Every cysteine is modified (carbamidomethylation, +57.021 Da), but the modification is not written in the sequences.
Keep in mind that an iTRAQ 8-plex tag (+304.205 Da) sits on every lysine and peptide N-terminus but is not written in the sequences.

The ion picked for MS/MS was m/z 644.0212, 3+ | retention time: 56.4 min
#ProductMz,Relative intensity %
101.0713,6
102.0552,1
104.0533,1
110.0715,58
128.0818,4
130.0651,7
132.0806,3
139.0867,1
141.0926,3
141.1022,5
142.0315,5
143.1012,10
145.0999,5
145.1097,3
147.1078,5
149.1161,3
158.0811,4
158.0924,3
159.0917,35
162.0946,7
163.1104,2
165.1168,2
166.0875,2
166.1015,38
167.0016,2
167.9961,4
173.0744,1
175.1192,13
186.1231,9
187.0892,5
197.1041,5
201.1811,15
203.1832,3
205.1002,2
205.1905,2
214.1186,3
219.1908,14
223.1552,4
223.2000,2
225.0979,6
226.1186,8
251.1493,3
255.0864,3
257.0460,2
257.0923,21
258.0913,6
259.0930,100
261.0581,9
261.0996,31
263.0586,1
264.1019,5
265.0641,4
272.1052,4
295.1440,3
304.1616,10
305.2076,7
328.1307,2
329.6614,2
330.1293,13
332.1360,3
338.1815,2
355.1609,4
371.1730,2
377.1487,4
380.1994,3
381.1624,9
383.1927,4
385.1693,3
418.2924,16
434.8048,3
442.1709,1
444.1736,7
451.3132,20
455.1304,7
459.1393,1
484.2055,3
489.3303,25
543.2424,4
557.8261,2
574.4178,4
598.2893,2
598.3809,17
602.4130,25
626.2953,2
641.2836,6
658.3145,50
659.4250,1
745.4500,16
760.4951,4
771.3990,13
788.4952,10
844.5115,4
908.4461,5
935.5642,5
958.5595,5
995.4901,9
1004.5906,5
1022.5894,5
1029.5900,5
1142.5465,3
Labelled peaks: 101.0713 Q immonium, 102.0552 E immonium, 110.0715 H immonium, 158.0924 y(1)-NH3, 159.0917 W immonium, 175.1192 y(1), 304.1616 y(2), 329.6614 y(5)^2, 338.1815 internal SHL, 355.1609 internal PQE, 418.2924 b(1), 484.2055 internal PQEE, 489.3303 b(2), 543.2424 y(4)-H2O, 574.4178 a(3), 602.4130 b(3), 641.2836 y(5)-NH3, 658.3145 y(5), 771.3990 y(6), 788.4952 b(4), 908.4461 y(7), 935.5642 b(5), 995.4901 y(8), 1004.5906 b(6)-H2O, 1022.5894 b(6), 1142.5465 y(9)
Interpretation: LALWFSHLPQEER
Probability correct: 99%
Alternative assignments: none in contention
Mass error: +0.1 ppm
Explained intensity: 38%
Bond coverage: 10 of 12
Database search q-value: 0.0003
Neutral mass: 1929.042 Da

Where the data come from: The protease used was trypsin. Instrument | Q Exactive.